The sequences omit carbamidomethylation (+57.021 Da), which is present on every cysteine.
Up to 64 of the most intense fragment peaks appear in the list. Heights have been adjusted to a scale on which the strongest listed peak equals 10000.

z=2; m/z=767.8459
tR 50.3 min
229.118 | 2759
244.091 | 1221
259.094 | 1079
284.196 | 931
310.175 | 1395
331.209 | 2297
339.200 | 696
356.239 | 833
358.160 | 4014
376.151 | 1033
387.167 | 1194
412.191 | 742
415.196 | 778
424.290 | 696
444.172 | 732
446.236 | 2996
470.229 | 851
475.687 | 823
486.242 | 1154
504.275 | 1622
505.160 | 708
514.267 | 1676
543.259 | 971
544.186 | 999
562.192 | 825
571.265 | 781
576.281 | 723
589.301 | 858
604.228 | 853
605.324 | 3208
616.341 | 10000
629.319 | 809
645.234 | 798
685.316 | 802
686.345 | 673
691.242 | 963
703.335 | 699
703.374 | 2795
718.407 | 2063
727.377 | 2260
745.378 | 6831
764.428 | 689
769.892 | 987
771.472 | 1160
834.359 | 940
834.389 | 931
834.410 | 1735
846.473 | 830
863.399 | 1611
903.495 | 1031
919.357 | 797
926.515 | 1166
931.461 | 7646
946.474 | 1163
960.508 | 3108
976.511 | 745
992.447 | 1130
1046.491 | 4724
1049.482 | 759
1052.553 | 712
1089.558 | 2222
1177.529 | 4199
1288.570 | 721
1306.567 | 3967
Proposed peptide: VEEMDWEGIDGVR (secure, 99%)
Elemental formula: C65H99N17O24S
Calculated mass: 1533.6770 Da
Error: +0.2 ppm
Explained intensity: 51%
Backbone bonds with an ion: 8 of 12
Precursor neutral mass: 1533.677 Da
Order taken from the database: V1-E2, G8-I9, G11-R13
Matched peaks:
ion	m/z
y6	616.341
y8	931.461
y7	745.378
y9	1046.491
y10	1177.529
b3	358.160
y11	1306.567
y4	446.236
b2	229.118
y3	331.209
y7-H2O	727.377
int EE	259.094
b5	604.228
int EMDW	562.192
b7	919.357
y11-H2O	1288.570
int EEMD	505.160

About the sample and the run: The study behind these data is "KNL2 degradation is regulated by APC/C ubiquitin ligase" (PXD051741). Origin (species): Arabidopsis thaliana. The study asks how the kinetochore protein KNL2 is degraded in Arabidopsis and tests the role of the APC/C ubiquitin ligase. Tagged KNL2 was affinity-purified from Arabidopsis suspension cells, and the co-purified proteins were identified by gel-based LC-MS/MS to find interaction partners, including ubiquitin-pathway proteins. Recorded for this sample: extract: IgG bead affinity purification, in-gel tryptic digest. The enzyme used for digestion was trypsin. Source instrument: maXis.